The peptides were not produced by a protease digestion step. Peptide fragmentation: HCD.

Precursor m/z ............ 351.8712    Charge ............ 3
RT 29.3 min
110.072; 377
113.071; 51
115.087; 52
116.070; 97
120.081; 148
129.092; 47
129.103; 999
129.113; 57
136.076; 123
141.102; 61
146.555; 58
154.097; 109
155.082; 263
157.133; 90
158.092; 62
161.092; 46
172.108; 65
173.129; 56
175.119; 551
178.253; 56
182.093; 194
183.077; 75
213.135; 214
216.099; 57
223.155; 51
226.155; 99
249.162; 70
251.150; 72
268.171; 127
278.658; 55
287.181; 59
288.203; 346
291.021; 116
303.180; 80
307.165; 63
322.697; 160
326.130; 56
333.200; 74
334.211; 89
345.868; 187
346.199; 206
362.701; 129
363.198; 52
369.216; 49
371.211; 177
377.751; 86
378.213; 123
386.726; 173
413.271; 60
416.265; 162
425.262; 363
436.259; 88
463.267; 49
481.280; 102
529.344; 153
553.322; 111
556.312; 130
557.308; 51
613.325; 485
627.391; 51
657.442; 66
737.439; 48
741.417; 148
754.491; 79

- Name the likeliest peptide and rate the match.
    QAIKGMHIR, probability 99%

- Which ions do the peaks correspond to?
  175.119  y1
288.203  y2
425.262  y3
213.135  y3 2+
556.312  y4
278.658  y4 2+
613.325  y5
307.165  y5 2+
741.417  y6
371.211  y6 2+
463.267  y8 2+
158.092  y1-NH3
362.701  y6-NH3 2+
182.093  b2-H2O
183.077  b2-NH3
481.280  b5-NH3
172.108  a2
345.868  prec-H2O 3+
346.199  prec-NH3 3+
223.155  int HI-CO
251.150  int HI
326.130  int GMH
110.072  imm H
129.113  imm R

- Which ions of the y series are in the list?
  y1, y2, y3, y4, y5, y6 and y8.

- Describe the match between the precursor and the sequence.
  Calculated m/z: 351.8710; error: +0.4 ppm.